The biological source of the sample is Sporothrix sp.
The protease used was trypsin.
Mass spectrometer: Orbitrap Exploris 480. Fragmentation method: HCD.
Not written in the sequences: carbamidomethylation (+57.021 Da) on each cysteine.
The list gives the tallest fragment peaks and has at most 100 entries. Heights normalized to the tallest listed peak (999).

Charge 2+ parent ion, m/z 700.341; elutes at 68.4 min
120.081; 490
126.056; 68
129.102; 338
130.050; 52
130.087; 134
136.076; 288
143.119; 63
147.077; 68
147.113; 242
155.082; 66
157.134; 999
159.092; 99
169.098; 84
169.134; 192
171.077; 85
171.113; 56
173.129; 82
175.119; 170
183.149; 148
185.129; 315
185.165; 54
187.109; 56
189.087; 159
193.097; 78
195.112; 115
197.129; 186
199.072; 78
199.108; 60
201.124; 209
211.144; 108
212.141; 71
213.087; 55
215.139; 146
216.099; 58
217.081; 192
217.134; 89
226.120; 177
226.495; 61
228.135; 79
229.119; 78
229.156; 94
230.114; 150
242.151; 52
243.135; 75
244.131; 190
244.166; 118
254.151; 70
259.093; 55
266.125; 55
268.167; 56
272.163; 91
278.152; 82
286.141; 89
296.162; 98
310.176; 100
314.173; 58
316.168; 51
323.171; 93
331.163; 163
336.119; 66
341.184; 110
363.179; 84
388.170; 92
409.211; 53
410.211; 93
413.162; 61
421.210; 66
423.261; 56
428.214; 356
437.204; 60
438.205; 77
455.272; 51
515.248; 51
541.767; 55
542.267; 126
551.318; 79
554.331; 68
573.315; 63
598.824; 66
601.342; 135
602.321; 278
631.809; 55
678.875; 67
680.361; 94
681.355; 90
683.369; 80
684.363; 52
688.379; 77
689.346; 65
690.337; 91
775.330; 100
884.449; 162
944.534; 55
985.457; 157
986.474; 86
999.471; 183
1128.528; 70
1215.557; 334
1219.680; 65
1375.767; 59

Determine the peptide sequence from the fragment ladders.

Precursor (2+) at m/z 700.341: neutral mass 1398.667 Da.

y ions in order from the C-terminus, measured from water plus a proton (19.018):
y1 147.113: +128.095 = K
y2 310.176: +163.063 = Y
y3 423.261: +113.085 = L/I
y4 551.318: +128.057 = Q
y5 680.361: +129.043 = E
y7 884.449: +204.088 = a gap consistent with F + G
y8 999.471: +115.022 = D
y9 1128.528: +129.057 = E
y10 1215.557: +87.029 = S
The last y ion falls 184.12 short of MH+, which corresponds to a gap consistent with A + L/I

Take a proton (1.007) as the start and read the b series from the N-terminus:
b2 185.129: +184.122 = a gap consistent with A + L/I
b3 272.163: +87.034 = S

From these steps alone: <184.122>SED<204.088>EQLYK. Read L as L or I.

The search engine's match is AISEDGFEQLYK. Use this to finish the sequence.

Gap 184.122 -> AI (184.121)
Gap 204.088 -> GF (204.090)
Total: 1398.667 Da calculated, 1398.667 Da from the precursor.

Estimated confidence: confident, 99%
Fragment ions:
* 120.081 = immonium F
* 129.102 = y1-H2O
* 130.087 = y1-NH3
* 136.076 = immonium Y
* 147.113 = y1
* 157.134 = a2
* 185.129 = b2
* 244.166 = a3
* 254.151 = b3-H2O
* 272.163 = b3
* 310.176 = y2
* 423.261 = y3
* 551.318 = y4
* 680.361 = y5
* 884.449 = y7
* 999.471 = y8
* 1128.528 = y9
* 1215.557 = y10